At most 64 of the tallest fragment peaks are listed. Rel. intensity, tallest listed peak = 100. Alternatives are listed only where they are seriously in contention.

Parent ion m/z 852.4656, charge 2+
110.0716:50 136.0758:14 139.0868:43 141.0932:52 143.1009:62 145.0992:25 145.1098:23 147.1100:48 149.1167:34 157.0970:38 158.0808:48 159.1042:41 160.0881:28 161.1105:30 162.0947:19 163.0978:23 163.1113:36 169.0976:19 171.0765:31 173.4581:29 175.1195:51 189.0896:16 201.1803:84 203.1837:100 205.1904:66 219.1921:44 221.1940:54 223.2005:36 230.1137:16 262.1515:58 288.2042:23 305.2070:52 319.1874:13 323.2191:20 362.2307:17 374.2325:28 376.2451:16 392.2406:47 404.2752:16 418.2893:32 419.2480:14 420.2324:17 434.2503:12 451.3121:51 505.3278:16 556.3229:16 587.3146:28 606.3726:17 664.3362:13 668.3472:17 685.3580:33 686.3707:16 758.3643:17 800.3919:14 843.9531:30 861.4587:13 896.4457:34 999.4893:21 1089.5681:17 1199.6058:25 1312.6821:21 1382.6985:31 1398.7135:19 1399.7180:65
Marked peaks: [(230.11, "y2 +PN"), (556.32, "y5 +GIR"), (685.36, "y6 +E"), (800.39, "y7 +D"), (999.49, "y9 +AQ"), (1199.61, "y11 +TV"), (1312.68, "y12 +I"), (392.24, "b1 +[iTRAQ8plex]-S"), (505.33, "b2 +I"), (606.37, "b3 +T"), (668.35, "y6-NH3"), (843.95, "p-NH3 2+")]
Putative peptide: [iTRAQ8plex]-SITVAQDEGIRPN (fairly high, 85%)
Chemical formula: C65[13C]7H122N21[15N]O25 | Calculated monoisotopic mass: 1702.9157 Da | Precursor error: +0.6 ppm | Share of listed intensity explained: 13% | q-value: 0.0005 | Measured neutral mass: 1702.917 Da | Cleavage: one end was not made by the enzyme | Order not fixed by the main ion series: A5-Q6, G9-R11, P12-N13

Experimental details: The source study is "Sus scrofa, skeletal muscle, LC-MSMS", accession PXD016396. Organism: Sus scrofa domesticus. Weaned piglets were fed a control diet (1.31% lysine), a lysine-deficient diet (0.83%), or a lysine-deficient diet followed by rescue with the control level, to test whether satellite cells and the mTORC1 pathway mediate lysine-driven muscle growth. Longissimus dorsi muscle from day 28 was analysed by 8-plex iTRAQ proteomics, with the three diet groups multiplexed in each run. Protein digestion was performed with trypsin. Tandem mass spectra were obtained on Orbitrap Fusion by means of HCD fragmentation.